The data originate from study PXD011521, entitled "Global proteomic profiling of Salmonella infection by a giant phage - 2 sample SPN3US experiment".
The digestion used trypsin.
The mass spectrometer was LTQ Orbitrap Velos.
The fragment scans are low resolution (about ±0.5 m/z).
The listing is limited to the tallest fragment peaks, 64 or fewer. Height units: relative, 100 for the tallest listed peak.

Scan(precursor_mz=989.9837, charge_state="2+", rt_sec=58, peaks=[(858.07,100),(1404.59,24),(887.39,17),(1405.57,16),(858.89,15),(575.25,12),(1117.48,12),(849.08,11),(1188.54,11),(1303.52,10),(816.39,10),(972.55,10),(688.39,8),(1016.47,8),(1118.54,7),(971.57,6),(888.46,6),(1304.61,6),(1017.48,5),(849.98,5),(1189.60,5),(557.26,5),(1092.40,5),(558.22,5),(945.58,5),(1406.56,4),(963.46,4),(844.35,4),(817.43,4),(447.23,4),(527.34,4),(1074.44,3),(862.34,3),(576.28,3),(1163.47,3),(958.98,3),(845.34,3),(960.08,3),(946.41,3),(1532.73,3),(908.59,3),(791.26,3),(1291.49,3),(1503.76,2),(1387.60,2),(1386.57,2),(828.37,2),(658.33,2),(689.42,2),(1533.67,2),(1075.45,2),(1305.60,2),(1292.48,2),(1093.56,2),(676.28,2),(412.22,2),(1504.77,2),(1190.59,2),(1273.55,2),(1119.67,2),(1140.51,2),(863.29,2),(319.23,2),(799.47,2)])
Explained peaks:
447.23  y_4
575.25  y_5 or b_5
658.33  b_6-H2O
676.28  b_6
688.39  y_6
689.42  y_6 iso1
791.26  b_7
816.39  y_7
817.43  y_7 iso1
844.35  b_8-H2O
849.08  y_16-H2O 2+
858.07  y_16 2+
862.34  b_8
863.29  b_8 iso1
887.39  y_8
888.46  y_8 iso1
908.59  y_17 2+
963.46  b_9
1016.47  y_9
1017.48  y_9 iso1
1074.44  b_10-H2O
1092.40  b_10
1093.56  b_10 iso1
1117.48  y_10
1118.54  y_10 iso1
1163.47  b_11
1188.54  y_11
1189.60  y_11 iso1
1273.55  b_12-H2O
1291.49  b_12
1292.48  b_12 iso1
1303.52  y_12
1304.61  y_12 iso1
1404.59  y_13 or b_13
1503.76  y_14
1504.77  y_14 iso1
1532.73  b_14
1533.67  b_14 iso1
Top candidate: YTPNVTDATEAQIQQATK - confident
PTMs: none; Chemical formula: C84H135N23O32; Calculated monoisotopic mass: 1977.9643 Da; Explained intensity: 74%; Bond coverage: 11 of 17; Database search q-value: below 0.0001